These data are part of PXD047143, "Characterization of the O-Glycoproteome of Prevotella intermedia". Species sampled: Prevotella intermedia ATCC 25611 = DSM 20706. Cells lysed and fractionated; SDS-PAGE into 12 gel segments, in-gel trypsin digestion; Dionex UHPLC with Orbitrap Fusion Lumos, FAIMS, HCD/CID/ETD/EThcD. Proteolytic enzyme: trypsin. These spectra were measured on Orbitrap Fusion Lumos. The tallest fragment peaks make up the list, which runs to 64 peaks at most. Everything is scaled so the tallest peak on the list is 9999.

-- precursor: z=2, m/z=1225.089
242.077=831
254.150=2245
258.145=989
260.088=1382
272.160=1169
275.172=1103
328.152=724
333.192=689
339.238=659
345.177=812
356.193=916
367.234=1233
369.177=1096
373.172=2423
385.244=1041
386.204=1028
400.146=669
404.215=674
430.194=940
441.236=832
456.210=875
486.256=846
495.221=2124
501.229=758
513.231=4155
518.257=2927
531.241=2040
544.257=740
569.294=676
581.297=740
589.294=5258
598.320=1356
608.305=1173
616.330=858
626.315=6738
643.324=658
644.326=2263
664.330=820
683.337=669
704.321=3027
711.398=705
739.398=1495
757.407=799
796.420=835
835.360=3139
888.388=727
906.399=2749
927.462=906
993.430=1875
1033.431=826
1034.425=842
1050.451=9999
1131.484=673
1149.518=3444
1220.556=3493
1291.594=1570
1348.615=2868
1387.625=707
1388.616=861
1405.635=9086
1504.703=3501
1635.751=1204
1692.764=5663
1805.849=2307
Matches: {"GSDIGTIIGMVGGAAVGSAMDANEQK": 0.99}
Elemental formula: C100H169N29O38S2
Intensity explained: 84%
Backbone bonds with an ion: 22 of 25
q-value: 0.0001
Precursor neutral mass: 2448.163 Da
Residues the ladder does not order: G1-D3, Q25-K26
Fragment assignments: 242.08 -> b3-H2O | 254.15 -> int IGT-H2O | 258.15 -> y2-NH3 | 260.09 -> b3 | 272.16 -> int IGT | 275.17 -> y2 | 345.18 -> a4 | 373.17 -> b4 | 385.24 -> int IGTI | 386.20 -> y3-H2O | 404.22 -> y3 | 430.19 -> b5 | 501.23 -> y4-NH3 | 513.23 -> b6-H2O | 518.26 -> y4 | 531.24 -> b6 | 589.29 -> y5 | 616.33 -> a7 | 626.32 -> b7-H2O | 644.33 -> b7 | 704.32 -> y6 | 739.40 -> b8-H2O | 757.41 -> b8 | 796.42 -> b9-H2O | 835.36 -> y7 | 888.39 -> y8-H2O | 906.40 -> y8 | 927.46 -> b10-H2O | 993.43 -> y9 | 1033.43 -> y10-NH3 | 1034.43 -> y10-NH3 iso1 | 1050.45 -> y10 | 1149.52 -> y11 | 1220.56 -> y12 | 1291.59 -> y13 | 1348.62 -> y14 | 1387.63 -> y15-H2O | 1388.62 -> y15-NH3 | 1405.64 -> y15 | 1504.70 -> y16 | 1635.75 -> y17 | 1692.76 -> y18 | 1805.85 -> y19